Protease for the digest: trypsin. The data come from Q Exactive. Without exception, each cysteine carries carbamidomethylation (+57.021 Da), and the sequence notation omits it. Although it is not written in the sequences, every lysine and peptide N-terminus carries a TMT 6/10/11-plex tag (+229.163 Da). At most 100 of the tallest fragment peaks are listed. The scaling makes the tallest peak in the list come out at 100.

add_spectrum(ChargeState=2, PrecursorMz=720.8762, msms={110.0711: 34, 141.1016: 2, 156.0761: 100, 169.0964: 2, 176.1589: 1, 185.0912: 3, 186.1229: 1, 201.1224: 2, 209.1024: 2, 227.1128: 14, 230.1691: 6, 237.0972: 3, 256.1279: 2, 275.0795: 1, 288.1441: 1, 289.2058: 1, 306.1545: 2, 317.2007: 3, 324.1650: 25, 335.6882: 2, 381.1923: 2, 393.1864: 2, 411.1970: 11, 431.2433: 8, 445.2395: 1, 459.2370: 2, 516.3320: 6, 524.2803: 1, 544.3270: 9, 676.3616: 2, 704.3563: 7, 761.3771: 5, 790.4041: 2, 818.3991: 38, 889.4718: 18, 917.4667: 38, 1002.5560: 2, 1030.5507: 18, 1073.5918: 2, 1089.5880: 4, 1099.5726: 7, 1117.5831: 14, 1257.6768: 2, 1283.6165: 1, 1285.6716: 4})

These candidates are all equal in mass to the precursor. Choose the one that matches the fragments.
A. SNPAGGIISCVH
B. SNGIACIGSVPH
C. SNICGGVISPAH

Best fit: C
b and y ion matches: 4 for A, 4 for B and 15 for C.

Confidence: 0.99
Ions assigned: y1 at 156.0761; y2 at 227.1128; y3 at 324.1650; y4 at 411.1970; y5 at 524.2803; b1 at 317.2007; b2 at 431.2433; b3 at 544.3270; b4 at 704.3563; b5 at 761.3771; b6 at 818.3991; b7 at 917.4667; b8 at 1030.5507; b9 at 1117.5831; b11 at 1285.6716; y2-H2O at 209.1024; y3-H2O at 306.1545; y4-H2O at 393.1864; b9-H2O at 1099.5726; a1 at 289.2058; a3 at 516.3320; a4 at 676.3616; a6 at 790.4041; a7 at 889.4718; a8 at 1002.5560; a9 at 1089.5880; a11 at 1257.6768; internal-PA-CO at 141.1016; internal-PA at 169.0964; internal-SP at 185.0912; internal-IS at 201.1224; internal-SPA at 256.1279; internal-CGG at 275.0795; immonium H at 110.0711; tag ion at 230.1691